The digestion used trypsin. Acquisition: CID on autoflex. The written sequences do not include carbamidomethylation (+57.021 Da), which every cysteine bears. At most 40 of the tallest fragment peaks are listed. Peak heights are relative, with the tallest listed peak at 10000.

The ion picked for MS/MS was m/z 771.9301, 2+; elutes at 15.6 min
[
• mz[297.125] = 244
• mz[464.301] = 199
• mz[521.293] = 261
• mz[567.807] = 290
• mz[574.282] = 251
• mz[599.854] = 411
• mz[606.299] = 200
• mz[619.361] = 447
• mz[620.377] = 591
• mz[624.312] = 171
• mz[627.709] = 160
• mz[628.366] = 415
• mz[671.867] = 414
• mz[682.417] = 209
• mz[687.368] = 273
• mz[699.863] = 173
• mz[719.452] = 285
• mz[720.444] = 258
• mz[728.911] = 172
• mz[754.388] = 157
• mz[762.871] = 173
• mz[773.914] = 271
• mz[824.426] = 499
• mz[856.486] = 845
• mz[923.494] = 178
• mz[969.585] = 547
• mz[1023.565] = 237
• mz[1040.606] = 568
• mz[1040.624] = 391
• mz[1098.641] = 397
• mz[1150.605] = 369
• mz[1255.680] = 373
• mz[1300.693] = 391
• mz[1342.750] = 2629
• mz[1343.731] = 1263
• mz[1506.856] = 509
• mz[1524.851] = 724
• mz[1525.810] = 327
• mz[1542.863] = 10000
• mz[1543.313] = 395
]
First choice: SLSGTGALHVVGAFVK (99%)
PTMs: none
Formula: C70H115N19O20
Error: -7.1 ppm
Intensity explained: 66%
Bond coverage: 9 of 15
Measured neutral mass: 1541.846 Da
Cleavage: one end was not made by the enzyme
Order not shown by the fragments: S1-L2, T5-G6, V11-A13, F14-K16
Identified fragments: {"y6": 620.377, "y7 +V": 719.452, "y9 +LH": 969.585, "y10 +A": 1040.624, "y12++ +TG": 599.854, "y13++ +G": 628.366, "y14 +S": 1342.750, "y14++": 671.867, "b7": 574.282, "b8 +L": 687.368, "b9 +H": 824.426, "b10 +V": 923.494, "b13 +VGA": 1150.605, "y13-H2O++": 619.361, "precursor": 1542.863}